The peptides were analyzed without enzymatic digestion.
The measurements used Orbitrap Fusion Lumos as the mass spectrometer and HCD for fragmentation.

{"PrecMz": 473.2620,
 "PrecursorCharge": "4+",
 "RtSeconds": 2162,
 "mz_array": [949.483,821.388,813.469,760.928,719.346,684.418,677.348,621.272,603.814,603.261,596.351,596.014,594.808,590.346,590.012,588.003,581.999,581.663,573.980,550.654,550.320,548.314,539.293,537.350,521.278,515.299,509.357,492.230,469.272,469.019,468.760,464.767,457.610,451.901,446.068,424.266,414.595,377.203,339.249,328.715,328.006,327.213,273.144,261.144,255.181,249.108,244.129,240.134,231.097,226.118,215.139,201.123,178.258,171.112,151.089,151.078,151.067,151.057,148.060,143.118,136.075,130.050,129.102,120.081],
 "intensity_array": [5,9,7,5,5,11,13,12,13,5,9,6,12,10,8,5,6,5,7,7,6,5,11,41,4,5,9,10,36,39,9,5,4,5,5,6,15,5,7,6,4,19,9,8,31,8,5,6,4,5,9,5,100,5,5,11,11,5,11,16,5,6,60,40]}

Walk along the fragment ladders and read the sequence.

A neutral mass of 1889.019 Da follows from the precursor at m/z 473.2620 with charge 4+.

The y-ion series, read from the C-terminus, with a start of 19.018 (water plus a proton):
y1 148.060: +129.042 = E
y2 249.108: +101.048 = T
y3 377.203: +128.095 = K
y4 492.230: +115.027 = D
y5 621.272: +129.042 = E
y7 821.388: +200.116 = perhaps L/I + S, or T + V (order unknown)
y8 949.483: +128.095 = K
Beyond the last y ion, up to the whole peptide (MH+): 940.54 = a gap, left open

The b-ion series, read from the N-terminus, with a start of 1.007 (one proton):
b2 171.112: +170.105 = perhaps A + V, or G + L/I (order unknown)
b3 327.213: +156.101 = R
b4 424.266: +97.053 = P
b5 537.350: +113.084 = L/I
b6 684.418: +147.068 = F
b7 813.469: +129.051 = E

Joining the ladders at b 813.469 and y 949.483: 128.08 = K

The steps fix (170.105 Da)RPLFEKK(200.116 Da)EDKTE, where a mass stands for residues that they leave open. L is written for L/I.

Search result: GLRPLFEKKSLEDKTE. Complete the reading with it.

GL accounts for the 170.105 gap (calc. 170.106).
SL accounts for the 200.116 gap (calc. 200.116).
Its calculated mass is 1889.026 Da, and the precursor gives 1889.019.

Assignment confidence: firm
Ion assignments:
- y(1), 148.060
- y(2), 249.108
- y(3), 377.203
- y(4), 492.230
- y(5), 621.272
- y(7), 821.388
- y(8), 949.483
- y(9)++, 539.293
- y(10)++, 603.814
- y(11)++, 677.348
- y(11)+++, 451.901
- y(14)+++, 573.980
- b(2), 171.112
- b(3), 327.213
- b(4), 424.266
- b(5), 537.350
- b(6), 684.418
- b(7), 813.469
- b(15)+++, 581.663
- y(1)-H2O, 130.050
- y(2)-H2O, 231.097
- y(5)-H2O, 603.261
- y(10)-H2O++, 594.808
- a(2), 143.118
- a(5), 509.357
- prec-H2O++++, 468.760
- imm. F, 120.081
- b(15)+++ iso1, 581.999